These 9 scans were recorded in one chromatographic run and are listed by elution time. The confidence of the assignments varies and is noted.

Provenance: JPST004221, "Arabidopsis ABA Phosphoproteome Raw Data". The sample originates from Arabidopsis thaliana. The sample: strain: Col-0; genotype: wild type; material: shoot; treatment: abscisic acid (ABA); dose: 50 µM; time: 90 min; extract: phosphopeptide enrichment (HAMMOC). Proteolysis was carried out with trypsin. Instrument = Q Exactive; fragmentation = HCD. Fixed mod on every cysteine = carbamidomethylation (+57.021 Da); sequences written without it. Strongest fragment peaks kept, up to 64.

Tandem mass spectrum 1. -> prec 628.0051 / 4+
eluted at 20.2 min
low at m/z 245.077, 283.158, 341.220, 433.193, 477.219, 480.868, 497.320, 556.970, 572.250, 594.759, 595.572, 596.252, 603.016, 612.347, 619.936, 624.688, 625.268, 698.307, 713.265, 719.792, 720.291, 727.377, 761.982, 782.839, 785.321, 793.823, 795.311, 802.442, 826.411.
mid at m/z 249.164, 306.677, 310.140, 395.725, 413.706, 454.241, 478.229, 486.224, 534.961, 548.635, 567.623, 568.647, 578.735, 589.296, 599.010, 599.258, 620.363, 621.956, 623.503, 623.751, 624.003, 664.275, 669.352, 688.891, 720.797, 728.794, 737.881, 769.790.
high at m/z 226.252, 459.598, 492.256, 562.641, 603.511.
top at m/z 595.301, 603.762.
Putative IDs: {"KRAPEEDEEDS(ph)GDEDDDRPPK": "99%"}
Error: -0.5 ppm
Share of listed intensity explained: 35%
Bonds covered: 9 of 20
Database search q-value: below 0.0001
Residues whose order the peaks leave open: K1-D7, D10-S11, G12-D13, E14-D15, P19-K21
Fragment annotation:
- y3 +PPK, 341.220
- y4 +R, 497.320
- y4(2+), 249.164
- y5 +D, 612.347
- y5(2+), 306.677
- y6 +D, 727.377
- y8(2+) +ED, 486.224
- y10(2+) +GD, 572.250
- y12(2+) +DS(ph), 713.265
- b7, 826.411
- b7(2+), 413.706
- b8(2+) +E, 478.229
- b13(2+), 769.790
- y8-18(2+), 477.219
- y12-98(2+), 664.275
- y13-98(2+), 728.794
- b5-17(2+), 283.158
- b13-98(2+), 720.797
- b14-98(2+), 785.321
- p-98(4+), 603.511
- p-18(4+), 623.503
- p-17(4+), 623.751
- internal RAPE, 454.241
- p-98(4+) M+1, 603.762
- p-17(4+) M+1, 624.003

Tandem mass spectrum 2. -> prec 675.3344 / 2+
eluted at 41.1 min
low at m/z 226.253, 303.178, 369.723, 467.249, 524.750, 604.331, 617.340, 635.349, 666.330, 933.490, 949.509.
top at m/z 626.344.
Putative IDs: {"TSLPDRPIS(ph)AGR": "90%"}
Error: +3.1 ppm
Share of listed intensity explained: 91%
Bonds covered: 2 of 11
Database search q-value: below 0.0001
Residues whose order the peaks leave open: T1-L3, P4-S9, A10-R12
Fragment annotation:
- y3 +AGR, 303.178
- y9(2+), 524.750
- y7-98(2+), 369.723
- b9-98, 949.509
- p-98(2+), 626.344
- p-18(2+), 666.330

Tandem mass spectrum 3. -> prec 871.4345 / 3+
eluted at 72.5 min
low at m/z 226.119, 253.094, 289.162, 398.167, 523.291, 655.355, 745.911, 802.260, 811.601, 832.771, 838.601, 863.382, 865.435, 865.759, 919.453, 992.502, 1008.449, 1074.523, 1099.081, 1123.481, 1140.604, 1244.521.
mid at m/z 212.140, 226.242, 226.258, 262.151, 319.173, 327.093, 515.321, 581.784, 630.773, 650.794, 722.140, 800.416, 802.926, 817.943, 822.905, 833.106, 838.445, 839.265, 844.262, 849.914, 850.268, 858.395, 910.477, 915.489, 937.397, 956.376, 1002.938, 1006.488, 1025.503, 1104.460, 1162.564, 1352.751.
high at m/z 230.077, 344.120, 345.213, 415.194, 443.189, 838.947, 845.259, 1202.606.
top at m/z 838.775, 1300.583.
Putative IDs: {"KANSLQSSVPQLVHDAPSPAVS(ph)GSR": "50%", "KANSLQSSVPQLVHDAPS(ph)PAVSGSR": "40%"}
Protein's organism: Arabidopsis thaliana
Fragment annotation under the best match:
- y2 +SR, 262.151
- y3 +G, 319.173
- y10, 1008.449
- y11 +D, 1123.481
- y12(2+) +H, 630.773
- b9, 915.489
- b11 +PQ, 1140.604
- b13 +LV, 1352.751
- b15(2+) +HD, 802.926
- b16(2+) +A, 838.445
- y7-98, 655.355
- y10-98, 910.477
- y11-98, 1025.503
- y12-98, 1162.564
- y12-98(2+), 581.784
- y16-98(2+), 800.416
- p-98(3+), 838.775
- p-18(3+), 865.435
- p-17(3+), 865.759
- b16(2+) M+1, 838.947

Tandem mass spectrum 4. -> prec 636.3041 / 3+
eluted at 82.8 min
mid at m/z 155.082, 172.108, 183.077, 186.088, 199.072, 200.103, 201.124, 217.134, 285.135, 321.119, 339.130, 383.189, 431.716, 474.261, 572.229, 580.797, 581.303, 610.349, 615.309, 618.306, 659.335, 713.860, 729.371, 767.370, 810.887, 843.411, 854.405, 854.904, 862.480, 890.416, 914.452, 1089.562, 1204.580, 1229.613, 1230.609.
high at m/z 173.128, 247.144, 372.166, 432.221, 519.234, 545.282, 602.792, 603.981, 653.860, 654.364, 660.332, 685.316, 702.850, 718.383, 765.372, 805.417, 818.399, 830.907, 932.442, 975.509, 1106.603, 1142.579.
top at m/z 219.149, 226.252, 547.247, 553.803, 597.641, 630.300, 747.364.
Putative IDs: {"QASSESLPFSLNKGS(ph)FK": "60%", "QASSESLPFS(ph)LNKGSFK": "25%"}
Fragment annotation under the best match:
- y10, 1204.580
- y10(2+), 602.792
- y11(2+) +L, 659.335
- y12(2+) +S, 702.850
- y13(2+) +E, 767.370
- y14(2+) +S, 810.887
- y15(2+) +S, 854.405
- b2 +QA, 200.103
- y8-98, 862.480
- y10-98, 1106.603
- y10-98(2+), 553.803
- y11-98(2+), 610.349
- y12-98(2+), 653.860
- y13-98(2+), 718.383
- y15-98(2+), 805.417
- b2-17, 183.077
- b6-18, 572.229
- b7-18, 685.316
- a2, 172.108
- p-18(3+), 630.300
- y12-98(2+) M+1, 654.364
- y15(2+) M+1, 854.904
Likely co-fragmented peptide: FVYAHFPINASIDGNNK (3+), giving b2 247.144, y4 432.221, y5 547.247, b5 618.306, y6 660.332, y7 747.364, b6 765.372, y8 818.399, y9 932.442, b8 975.509, y11 1142.579

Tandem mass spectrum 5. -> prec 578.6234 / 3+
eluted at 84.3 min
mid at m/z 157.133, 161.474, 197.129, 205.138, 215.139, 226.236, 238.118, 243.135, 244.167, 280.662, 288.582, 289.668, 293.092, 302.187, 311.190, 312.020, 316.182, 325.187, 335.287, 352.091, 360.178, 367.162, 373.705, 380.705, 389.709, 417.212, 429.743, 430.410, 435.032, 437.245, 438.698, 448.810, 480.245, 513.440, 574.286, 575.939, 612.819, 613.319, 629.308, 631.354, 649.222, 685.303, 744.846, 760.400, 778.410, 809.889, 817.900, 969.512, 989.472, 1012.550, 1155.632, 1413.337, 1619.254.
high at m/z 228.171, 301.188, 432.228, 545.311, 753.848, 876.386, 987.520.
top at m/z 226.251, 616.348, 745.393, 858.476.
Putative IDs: {"VKPSS(ph)PAELEALMGPK": "95%"}
Error: +0.7 ppm
Share of listed intensity explained: 63%
Bonds covered: 10 of 15
Residues whose order the peaks leave open: P3-A7, P15-K16
Fragment annotation:
- y2 +PK, 244.167
- y3 +G, 301.188
- y4 +M, 432.228
- y5 +L, 545.311
- y6 +A, 616.348
- y7 +E, 745.393
- y8 +L, 858.476
- y8(2+), 429.743
- y9 +E, 987.520
- y14(2+), 753.848
- y15(2+) +K, 817.900
- b2 +VK, 228.171
- b8, 876.386
- b8(2+), 438.698
- b9 +L, 989.472
- y9-18, 969.512
- y12-98(2+), 612.819
- y14-18(2+), 744.846
- b6-98(2+), 289.668
- b7-98(2+), 325.187
- b8-98, 778.410
- b8-98(2+), 389.709
- internal EL-28, 215.139
- internal EL, 243.135
- internal PSS(ph), 352.091
- internal PSS(ph)PAE, 649.222
- y12-98(2+) M+1, 613.319

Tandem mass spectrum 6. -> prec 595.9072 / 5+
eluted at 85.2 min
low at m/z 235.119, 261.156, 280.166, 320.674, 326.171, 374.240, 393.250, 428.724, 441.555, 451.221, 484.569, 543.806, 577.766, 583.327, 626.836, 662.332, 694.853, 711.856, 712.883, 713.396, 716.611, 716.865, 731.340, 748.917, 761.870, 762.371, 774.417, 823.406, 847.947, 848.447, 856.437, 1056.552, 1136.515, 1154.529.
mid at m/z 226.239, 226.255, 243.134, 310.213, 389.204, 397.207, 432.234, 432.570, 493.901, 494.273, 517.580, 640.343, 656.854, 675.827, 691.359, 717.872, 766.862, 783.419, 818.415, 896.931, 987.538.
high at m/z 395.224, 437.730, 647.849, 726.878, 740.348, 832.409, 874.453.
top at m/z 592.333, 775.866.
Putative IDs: {"LSSKLS(ph)GYHTPVEAIEPVIPHHELGGK": "35%", "LS(ph)SKLSGYHTPVEAIEPVIPHHELGGK": "25%", "LSS(ph)KLSGYHTPVEAIEPVIPHHELGGK": "25%", "LSSKLSGYHT(ph)PVEAIEPVIPHHELGGK": "10%"}
Fragment annotation under the best match:
- y3 +GGK, 261.156
- y4 +L, 374.240
- y6 +HE, 640.343
- y6(2+), 320.674
- y7(2+) +H, 389.204
- y8 +P, 874.453
- y8(2+), 437.730
- y9 +I, 987.538
- y9(2+), 494.273
- y10(2+) +V, 543.806
- y11(2+) +P, 592.333
- y11(3+), 395.224
- y12(2+) +E, 656.854
- y13(2+) +I, 713.396
- y14(2+) +A, 748.917
- b10, 1154.529
- b10(2+), 577.766
- b12(2+) +PV, 675.827
- b13(2+) +E, 740.348
- b13(3+), 493.901
- b14(2+) +A, 775.866
- b14(3+), 517.580
- b15(2+) +I, 832.409
- b16(2+) +E, 896.931
- y8-18, 856.437
- y8-18(2+), 428.724
- y11-18(2+), 583.327
- y12-18(2+), 647.849
- b10-98, 1056.552
- b10-18, 1136.515
- b12-98(2+), 626.836
- b13-98(2+), 691.359
- b13-18(2+), 731.340
- b14-98(2+), 726.878
- b14-18(2+), 766.862
- b15-98(2+), 783.419
- b15-18(2+), 823.406
- b16-98(2+), 847.947
- internal PH, 235.119
- internal IE, 243.134
- internal PVI, 310.213
- internal PVE, 326.171
- internal PVEA, 397.207
- b16-98(2+) M+1, 848.447

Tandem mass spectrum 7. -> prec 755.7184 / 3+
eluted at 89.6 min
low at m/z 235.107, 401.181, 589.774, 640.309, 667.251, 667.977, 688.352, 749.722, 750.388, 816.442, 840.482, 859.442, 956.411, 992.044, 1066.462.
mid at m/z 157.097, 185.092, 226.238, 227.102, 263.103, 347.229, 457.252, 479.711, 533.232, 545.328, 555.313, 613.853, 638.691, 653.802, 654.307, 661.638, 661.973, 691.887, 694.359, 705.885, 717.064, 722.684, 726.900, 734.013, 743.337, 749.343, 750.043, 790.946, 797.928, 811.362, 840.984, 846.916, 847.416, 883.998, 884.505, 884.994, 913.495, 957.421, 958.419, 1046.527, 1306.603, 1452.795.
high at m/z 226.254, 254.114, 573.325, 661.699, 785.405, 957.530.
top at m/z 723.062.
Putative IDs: {"SPS(ph)FSVKPELSIKPDPESLK": "90%", "S(ph)PSFSVKPELSIKPDPESLK": "5%"}
Error: -0.3 ppm
Share of listed intensity explained: 62%
Bonds covered: 12 of 19
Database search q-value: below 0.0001
Residues whose order the peaks leave open: S1-P2, P8-E9, L10-I12, P16-E17, S18-K20
Fragment annotation under the best match:
- y3 +SLK, 347.229
- y5 +PE, 573.325
- y6 +D, 688.352
- y7 +P, 785.405
- y8 +K, 913.495
- y8(2+), 457.252
- y11(2+) +LSI, 613.853
- y13 +PE, 1452.795
- y13(2+), 726.900
- y14(2+) +K, 790.946
- y15(2+) +V, 840.482
- y16(2+) +S, 883.998
- y17(2+) +F, 957.530
- y17(3+), 638.691
- y18(3+) +S(ph), 694.359
- b2 +SP, 185.092
- b15(2+), 846.916
- y5-18, 555.313
- y18-98(2+), 992.044
- b3-98, 254.114
- b4-98, 401.181
- b6-18, 667.251
- b13-98(2+), 691.887
- b15-98(2+), 797.928
- a2, 157.097
- p-98(3+), 723.062
- p-18(3+), 749.722
- p-17(3+), 750.043
- internal PE, 227.102
- internal FS, 235.107
- y15(2+) M+1, 840.984
- b15(2+) M+1, 847.416
- y16(2+) M+1, 884.505

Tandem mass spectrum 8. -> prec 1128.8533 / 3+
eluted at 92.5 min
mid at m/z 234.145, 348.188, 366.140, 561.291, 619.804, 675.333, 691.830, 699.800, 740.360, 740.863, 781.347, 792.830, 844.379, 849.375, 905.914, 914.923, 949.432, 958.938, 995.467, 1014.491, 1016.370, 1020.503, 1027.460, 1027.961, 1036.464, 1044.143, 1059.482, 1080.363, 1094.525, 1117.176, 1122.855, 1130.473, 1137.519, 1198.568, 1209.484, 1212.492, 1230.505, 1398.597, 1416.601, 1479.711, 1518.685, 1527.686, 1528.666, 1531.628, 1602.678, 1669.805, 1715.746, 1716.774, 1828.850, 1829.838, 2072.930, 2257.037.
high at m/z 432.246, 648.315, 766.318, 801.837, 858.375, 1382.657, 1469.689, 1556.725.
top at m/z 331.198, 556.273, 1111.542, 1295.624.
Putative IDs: {"SRTSSDS(ph)SQLTSVDALLSSSPSPPQNNETPSK": "20%", "SRTSS(ph)DSSQLTSVDALLSSSPSPPQNNETPSK": "20%", "SRTS(ph)SDSSQLTSVDALLSSSPSPPQNNETPSK": "20%", "SRTSSDSS(ph)QLTSVDALLSSSPSPPQNNETPSK": "15%"}
Fragment annotation under the best match:
- y2 +SK, 234.145
- y3 +P, 331.198
- y4 +T, 432.246
- y5 +E, 561.291
- y6 +N, 675.333
- y9 +PQN, 1014.491
- y10 +P, 1111.542
- y10(2+), 556.273
- y11 +S, 1198.568
- y12 +P, 1295.624
- y12(2+), 648.315
- y13 +S, 1382.657
- y13(2+), 691.830
- y14 +S, 1469.689
- y15 +S, 1556.725
- y16 +L, 1669.805
- b9, 1016.370
- b11 +LT, 1230.505
- b13 +SV, 1416.601
- b14 +D, 1531.628
- b14(2+), 766.318
- b15 +A, 1602.678
- b15(2+), 801.837
- b16 +L, 1715.746
- b16(2+), 858.375
- b17 +L, 1828.850
- b17(2+), 914.923
- b22(2+), 1137.519
- b29(2+), 1527.686
- b11-18, 1212.492
- b13-18, 1398.597
- b13-18(2+), 699.800
- b15-18(2+), 792.830
- b16-18(2+), 849.375
- b17-18(2+), 905.914
- b18-18(2+), 949.432
- b20-18(2+), 1036.464
- b29-18(2+), 1518.685
- p-18(3+), 1122.855
- b17 M+1, 1829.838

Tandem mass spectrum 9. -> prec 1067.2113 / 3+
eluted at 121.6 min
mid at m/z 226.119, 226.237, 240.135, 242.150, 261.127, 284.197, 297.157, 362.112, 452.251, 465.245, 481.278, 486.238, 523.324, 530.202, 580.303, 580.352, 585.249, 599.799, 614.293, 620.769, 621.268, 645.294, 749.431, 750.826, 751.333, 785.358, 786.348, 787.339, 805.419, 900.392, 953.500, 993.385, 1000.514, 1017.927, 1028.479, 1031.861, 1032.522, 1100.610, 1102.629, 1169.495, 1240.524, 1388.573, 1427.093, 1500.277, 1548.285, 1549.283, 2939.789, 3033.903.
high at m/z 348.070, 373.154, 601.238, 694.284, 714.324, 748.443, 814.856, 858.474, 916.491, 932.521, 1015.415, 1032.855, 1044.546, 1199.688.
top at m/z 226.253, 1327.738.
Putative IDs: {"ALVPAAGPAPSPAVQPPS(ph)PAALADDPGAM(ox)LAGLL": "90%"}
Error: +2.6 ppm
Share of listed intensity explained: 37%
Bonds covered: 8 of 33
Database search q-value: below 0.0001
Residues whose order the peaks leave open: A1-V3, P4-A6, G7-A9, P10-S11, P12-A13, P16-D25, P26-L34
Fragment annotation:
- y9, 858.474
- b3 +ALV, 284.197
- b6 +PAA, 523.324
- b9 +GPA, 748.443
- b11 +PS, 932.521
- b13 +PA, 1100.610
- b14 +V, 1199.688
- b15 +Q, 1327.738
- internal AGP, 226.119
- internal PAA, 240.135
- internal LAG, 242.150
- internal PAAG, 297.157
- internal PPS(ph), 362.112
- internal PGAM(ox), 373.154
- internal PSPAV, 452.251
- internal PAAGPA, 465.245
- internal PGAM(ox)L, 486.238
- internal PPS(ph)PA, 530.202
- internal PPS(ph)PAA, 601.238